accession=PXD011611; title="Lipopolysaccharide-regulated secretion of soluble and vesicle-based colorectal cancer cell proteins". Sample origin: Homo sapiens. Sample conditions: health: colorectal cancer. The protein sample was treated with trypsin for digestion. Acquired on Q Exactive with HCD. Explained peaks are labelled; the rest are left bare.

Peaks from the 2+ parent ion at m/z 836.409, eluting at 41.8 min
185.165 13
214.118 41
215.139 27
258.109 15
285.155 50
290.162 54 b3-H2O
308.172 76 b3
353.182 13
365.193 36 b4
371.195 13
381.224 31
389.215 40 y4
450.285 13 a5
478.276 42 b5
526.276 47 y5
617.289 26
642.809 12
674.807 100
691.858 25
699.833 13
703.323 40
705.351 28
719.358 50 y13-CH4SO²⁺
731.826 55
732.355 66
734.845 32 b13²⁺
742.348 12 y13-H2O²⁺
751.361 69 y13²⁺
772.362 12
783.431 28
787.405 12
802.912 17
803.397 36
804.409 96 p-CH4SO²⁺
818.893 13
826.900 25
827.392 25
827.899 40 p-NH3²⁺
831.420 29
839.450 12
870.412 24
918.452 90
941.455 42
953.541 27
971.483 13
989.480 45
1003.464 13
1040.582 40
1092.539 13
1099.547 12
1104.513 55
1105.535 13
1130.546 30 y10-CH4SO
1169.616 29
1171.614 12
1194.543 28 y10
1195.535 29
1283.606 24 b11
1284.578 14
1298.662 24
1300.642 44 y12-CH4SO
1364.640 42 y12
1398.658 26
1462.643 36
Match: GLHGIC[Carbamidomethyl]M[Oxidation]TFLHNAGK - high
PTMs: carbamidomethylation on C6 and oxidation on M7
Chemical formula: C72H114N22O20S2
Matched intensity: 37%
Bonds covered: 7 of 14
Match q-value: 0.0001
From protein: Stanniocalcin-2 (STC2, O76061)
Position in protein: 80-94
Taxon: Homo sapiens
Neutral mass: 1670.803 Da